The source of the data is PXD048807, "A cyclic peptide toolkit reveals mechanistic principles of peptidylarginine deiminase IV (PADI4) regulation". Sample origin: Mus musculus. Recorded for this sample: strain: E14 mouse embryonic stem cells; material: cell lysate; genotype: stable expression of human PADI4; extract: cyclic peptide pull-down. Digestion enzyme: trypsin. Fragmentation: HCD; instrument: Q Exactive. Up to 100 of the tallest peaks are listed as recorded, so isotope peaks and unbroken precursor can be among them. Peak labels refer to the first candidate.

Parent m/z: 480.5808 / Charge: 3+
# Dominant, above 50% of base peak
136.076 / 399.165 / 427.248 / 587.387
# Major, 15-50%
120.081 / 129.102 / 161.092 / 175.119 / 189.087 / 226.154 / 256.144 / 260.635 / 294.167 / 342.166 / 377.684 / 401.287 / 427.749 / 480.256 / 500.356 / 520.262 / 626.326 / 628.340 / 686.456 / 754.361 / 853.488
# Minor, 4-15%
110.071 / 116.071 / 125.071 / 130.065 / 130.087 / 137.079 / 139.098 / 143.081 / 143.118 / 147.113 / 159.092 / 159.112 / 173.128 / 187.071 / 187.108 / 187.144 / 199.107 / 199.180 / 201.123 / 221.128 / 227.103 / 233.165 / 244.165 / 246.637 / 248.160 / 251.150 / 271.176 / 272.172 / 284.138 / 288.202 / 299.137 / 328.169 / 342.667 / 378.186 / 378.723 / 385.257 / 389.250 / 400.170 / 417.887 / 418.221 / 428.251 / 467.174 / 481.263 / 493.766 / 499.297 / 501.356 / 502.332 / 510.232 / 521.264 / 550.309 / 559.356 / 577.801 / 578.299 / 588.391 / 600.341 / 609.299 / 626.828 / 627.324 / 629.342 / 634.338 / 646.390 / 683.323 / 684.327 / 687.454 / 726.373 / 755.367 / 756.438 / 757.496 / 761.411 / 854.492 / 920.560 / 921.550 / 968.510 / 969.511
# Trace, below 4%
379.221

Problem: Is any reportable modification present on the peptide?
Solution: No, nothing to report.

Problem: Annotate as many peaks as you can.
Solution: [(159.092, "immonium W"), (161.092, "a2"), (175.119, "y1"), (189.087, "b2"), (272.172, "y2"), (378.723, "y6++"), (379.221, "y6++ iso1"), (385.257, "y3"), (399.165, "internal-PWD"), (400.170, "internal-PWD iso1"), (417.887, "y10+++"), (427.248, "y7++"), (427.749, "y7++ iso1"), (428.251, "y7++ iso2"), (499.297, "y4"), (577.801, "y9++"), (578.299, "y9++ iso1"), (626.326, "y10++"), (626.828, "y10++ iso1"), (627.324, "y10++ iso2"), (628.340, "y5"), (629.342, "y5 iso1"), (756.438, "y6"), (853.488, "y7"), (854.492, "y7 iso1"), (968.510, "y8"), (969.511, "y8 iso1")]

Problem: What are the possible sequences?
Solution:
#1 TSPWDPKENLPR	almost certain, 99%